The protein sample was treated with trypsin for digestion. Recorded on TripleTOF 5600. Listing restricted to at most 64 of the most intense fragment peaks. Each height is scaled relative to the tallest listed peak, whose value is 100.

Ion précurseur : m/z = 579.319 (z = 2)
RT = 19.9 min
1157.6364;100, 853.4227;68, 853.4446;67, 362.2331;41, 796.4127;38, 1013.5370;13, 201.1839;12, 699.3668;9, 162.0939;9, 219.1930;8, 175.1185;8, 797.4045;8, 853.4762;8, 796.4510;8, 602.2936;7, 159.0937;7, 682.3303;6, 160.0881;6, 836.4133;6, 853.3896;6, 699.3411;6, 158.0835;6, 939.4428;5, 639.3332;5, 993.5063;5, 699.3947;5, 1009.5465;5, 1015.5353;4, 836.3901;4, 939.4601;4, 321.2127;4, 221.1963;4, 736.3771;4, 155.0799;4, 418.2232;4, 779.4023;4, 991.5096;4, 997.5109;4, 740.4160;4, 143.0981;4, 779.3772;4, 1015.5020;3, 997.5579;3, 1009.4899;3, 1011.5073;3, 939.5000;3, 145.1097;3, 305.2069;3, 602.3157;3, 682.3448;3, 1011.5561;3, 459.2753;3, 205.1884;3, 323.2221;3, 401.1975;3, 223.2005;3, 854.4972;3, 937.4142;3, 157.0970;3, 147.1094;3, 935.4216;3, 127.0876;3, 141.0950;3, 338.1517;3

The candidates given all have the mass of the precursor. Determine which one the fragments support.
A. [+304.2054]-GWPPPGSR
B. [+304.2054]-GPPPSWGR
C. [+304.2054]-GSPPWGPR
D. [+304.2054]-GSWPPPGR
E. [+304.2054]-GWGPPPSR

[+304.2054]-GPPPSWGR, choice B.

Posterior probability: 99%
Labelled peaks: imm(W) (159.0937), y1 (175.1185), b1 (362.2331), y3-NH3 (401.1975), y3 (418.2232), y5 (602.2936), y6-NH3 (682.3303), y6 (699.3668), b5 (740.4160), y7-NH3 (779.3772), y7 (796.4127), parent (1157.6364)